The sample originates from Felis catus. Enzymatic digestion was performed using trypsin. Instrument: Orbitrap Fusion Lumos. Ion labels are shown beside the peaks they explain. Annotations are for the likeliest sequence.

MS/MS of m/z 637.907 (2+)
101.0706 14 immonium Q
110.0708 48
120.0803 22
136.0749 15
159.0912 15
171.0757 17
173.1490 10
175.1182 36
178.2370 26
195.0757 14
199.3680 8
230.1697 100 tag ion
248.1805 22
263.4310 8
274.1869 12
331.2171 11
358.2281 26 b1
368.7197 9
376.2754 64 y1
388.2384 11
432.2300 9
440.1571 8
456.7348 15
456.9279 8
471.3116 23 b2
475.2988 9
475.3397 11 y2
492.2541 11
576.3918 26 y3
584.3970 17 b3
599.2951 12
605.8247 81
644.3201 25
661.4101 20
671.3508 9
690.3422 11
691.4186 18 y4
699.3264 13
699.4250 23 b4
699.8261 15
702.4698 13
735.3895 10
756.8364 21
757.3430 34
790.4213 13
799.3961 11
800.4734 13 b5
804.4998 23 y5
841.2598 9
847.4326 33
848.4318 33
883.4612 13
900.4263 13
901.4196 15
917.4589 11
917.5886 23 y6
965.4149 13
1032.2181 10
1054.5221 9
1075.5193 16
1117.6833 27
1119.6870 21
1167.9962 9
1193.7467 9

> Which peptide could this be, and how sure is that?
{"[+229.1629]-QILDTVK[+229.1629]": 0.99}